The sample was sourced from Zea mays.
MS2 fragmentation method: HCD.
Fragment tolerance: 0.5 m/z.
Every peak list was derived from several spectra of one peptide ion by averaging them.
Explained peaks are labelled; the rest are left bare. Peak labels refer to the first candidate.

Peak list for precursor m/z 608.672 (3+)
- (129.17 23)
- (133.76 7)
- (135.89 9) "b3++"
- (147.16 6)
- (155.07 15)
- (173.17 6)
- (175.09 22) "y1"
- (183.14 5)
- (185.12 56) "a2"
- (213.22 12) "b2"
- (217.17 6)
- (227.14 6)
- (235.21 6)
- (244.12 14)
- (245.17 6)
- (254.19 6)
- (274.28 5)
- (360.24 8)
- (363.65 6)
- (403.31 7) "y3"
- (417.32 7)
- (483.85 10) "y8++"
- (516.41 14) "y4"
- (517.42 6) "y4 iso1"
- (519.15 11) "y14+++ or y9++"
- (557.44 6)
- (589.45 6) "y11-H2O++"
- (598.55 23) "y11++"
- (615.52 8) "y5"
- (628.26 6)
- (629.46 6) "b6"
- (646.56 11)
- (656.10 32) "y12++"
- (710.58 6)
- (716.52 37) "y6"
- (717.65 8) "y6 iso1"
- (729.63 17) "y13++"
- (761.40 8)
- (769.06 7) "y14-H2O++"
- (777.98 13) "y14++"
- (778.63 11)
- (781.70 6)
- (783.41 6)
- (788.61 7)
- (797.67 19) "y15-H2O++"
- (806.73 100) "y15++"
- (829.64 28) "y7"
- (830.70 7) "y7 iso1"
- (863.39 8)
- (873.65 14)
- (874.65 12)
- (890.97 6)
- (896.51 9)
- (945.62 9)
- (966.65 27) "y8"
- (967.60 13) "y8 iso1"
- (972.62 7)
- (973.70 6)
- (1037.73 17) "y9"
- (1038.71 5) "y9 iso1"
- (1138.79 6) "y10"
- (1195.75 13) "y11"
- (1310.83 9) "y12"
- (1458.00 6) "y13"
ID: VIGPFDGTAHITVLLDR
Assignment confidence: 0.99
Formula: C83H134N22O24
Theoretical neutral mass: 1822.9941 Da
Intensity explained: 67%
Stretches of unproven order: V1-I2, L15-D16